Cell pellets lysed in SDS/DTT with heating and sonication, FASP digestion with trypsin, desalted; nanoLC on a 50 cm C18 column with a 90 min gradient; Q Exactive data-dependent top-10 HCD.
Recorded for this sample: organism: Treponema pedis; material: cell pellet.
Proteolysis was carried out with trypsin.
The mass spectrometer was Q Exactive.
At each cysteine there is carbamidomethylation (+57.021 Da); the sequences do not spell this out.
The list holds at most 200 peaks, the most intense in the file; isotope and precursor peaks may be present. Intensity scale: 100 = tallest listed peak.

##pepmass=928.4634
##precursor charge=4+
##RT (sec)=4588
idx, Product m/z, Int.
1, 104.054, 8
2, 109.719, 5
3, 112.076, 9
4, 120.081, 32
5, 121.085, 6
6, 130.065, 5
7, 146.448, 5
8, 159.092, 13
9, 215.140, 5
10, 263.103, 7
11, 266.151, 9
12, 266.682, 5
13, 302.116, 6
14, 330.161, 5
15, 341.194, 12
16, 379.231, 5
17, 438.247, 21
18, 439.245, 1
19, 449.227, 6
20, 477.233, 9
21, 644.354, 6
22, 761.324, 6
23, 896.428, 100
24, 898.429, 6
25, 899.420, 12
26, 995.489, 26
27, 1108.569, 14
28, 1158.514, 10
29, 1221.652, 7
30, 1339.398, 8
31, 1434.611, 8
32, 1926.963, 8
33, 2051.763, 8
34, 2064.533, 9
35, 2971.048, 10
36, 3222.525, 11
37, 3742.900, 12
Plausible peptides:
1. FDLTPPALFSGDNMQISNNNIEALIVPMETPHGK: 0.60
2. anything else: 0.40
Observed mass: 3709.824 Da
Assignments: 341.194 y3, 438.247 y4, 896.428 y8, 995.489 y9, 1108.569 y10, 1221.652 y11, 263.103 b2, 477.233 b4, 215.140 internal LT, 266.151 internal PPA, 379.231 internal PPAL, 104.054 immonium M, 120.081 immonium F, 121.085 immonium F M+1